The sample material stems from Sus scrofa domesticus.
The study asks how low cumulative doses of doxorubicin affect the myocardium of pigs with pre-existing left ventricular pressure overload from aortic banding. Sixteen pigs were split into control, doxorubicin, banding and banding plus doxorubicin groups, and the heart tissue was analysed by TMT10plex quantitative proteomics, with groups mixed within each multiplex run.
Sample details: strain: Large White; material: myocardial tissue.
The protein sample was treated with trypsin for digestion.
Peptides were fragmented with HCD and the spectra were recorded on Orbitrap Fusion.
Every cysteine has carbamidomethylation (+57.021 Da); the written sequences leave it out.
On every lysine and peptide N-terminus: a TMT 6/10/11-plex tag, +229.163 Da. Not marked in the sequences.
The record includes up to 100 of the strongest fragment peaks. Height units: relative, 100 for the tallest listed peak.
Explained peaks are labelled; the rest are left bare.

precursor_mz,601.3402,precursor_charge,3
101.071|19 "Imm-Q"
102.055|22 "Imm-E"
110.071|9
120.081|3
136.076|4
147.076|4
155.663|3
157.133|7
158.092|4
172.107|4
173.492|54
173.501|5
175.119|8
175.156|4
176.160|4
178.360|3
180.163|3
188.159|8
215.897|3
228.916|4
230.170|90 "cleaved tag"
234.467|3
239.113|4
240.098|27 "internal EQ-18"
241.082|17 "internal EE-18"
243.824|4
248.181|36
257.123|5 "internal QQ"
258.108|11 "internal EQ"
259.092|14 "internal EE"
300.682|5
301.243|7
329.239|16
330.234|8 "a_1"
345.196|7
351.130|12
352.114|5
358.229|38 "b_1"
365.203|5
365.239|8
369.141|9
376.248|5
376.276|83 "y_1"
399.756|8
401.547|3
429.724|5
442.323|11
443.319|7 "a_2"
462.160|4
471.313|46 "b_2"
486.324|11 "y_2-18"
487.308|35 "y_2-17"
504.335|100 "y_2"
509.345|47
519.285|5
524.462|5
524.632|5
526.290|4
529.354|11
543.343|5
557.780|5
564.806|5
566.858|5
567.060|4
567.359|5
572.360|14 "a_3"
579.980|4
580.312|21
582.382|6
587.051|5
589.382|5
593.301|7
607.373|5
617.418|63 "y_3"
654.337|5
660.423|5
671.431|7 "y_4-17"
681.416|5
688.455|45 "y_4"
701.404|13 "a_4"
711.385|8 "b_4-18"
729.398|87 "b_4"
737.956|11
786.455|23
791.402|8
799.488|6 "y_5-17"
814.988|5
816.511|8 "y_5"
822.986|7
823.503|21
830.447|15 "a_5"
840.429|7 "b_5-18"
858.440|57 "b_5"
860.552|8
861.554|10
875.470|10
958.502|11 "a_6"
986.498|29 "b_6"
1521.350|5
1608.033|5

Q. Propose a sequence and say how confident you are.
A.
1. QLEEEQQALQK, 99%

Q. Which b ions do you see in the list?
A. b1, b2, b4, b5 and b6.